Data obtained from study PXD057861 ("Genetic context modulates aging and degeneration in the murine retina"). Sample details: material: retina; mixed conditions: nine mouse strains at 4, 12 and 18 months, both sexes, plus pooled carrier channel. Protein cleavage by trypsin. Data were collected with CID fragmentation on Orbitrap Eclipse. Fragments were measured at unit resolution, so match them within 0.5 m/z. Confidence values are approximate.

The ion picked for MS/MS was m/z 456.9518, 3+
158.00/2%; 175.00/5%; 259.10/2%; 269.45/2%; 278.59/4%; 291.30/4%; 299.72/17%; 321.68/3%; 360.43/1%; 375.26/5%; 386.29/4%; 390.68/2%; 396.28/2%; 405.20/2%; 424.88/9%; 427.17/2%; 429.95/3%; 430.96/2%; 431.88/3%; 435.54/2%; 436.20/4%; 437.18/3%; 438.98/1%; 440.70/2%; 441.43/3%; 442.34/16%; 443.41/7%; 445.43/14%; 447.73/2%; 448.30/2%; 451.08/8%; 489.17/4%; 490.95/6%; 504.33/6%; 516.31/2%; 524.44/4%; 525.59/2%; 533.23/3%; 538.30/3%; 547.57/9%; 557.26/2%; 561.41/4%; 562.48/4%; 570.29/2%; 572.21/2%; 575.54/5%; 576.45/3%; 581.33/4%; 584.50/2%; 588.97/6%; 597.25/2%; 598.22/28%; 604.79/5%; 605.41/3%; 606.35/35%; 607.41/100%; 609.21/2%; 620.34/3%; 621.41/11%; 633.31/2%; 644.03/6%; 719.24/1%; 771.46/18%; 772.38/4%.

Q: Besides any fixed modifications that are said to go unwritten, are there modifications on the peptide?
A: Yes. Modification(s): a TMTpro tag on the N-terminus.

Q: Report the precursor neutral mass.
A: The value is 1367.834 Da, the product of (m/z − 1.00728) and 3.

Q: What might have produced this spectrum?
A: (+304.21)-HRPLATITR
Probability: 0.98

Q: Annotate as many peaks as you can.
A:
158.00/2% ?; 175.00/5% y1; 259.10/2% ?; 269.45/2% ?; 278.59/4% ?; 291.30/4% ?; 299.72/17% b2(2+); 321.68/3% ?; 360.43/1% ?; 375.26/5% ?; 386.29/4% y7(2+); 390.68/2% ?; 396.28/2% ?; 405.20/2% ?; 424.88/9% ?; 427.17/2% ?; 429.95/3% ?; 430.96/2% ?; 431.88/3% ?; 435.54/2% ?; 436.20/4% ?; 437.18/3% ?; 438.98/1% ?; 440.70/2% ?; 441.43/3% ?; 442.34/16% b1; 443.41/7% ?; 445.43/14% ?; 447.73/2% ?; 448.30/2% ?; 451.08/8% ?; 489.17/4% ?; 490.95/6% b6(2+); 504.33/6% ?; 516.31/2% ?; 524.44/4% ?; 525.59/2% ?; 533.23/3% ?; 538.30/3% ?; 547.57/9% b7(2+); 557.26/2% ?; 561.41/4% y5; 562.48/4% ?; 570.29/2% ?; 572.21/2% ?; 575.54/5% ?; 576.45/3% ?; 581.33/4% b2-17; 584.50/2% ?; 588.97/6% ?; 597.25/2% ?; 598.22/28% b2 or b8(2+); 604.79/5% ?; 605.41/3% ?; 606.35/35% ?; 607.41/100% ?; 609.21/2% ?; 620.34/3% ?; 621.41/11% ?; 633.31/2% ?; 644.03/6% ?; 719.24/1% ?; 771.46/18% y7; 772.38/4% y7 13C.

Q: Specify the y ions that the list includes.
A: y1, y5 and y7.

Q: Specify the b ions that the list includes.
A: b1, b2, b6 and b7.

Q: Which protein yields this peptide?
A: Grifin (Grifin, Q9D1U0), residues 110 to 118.

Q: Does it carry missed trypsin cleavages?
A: None were missed.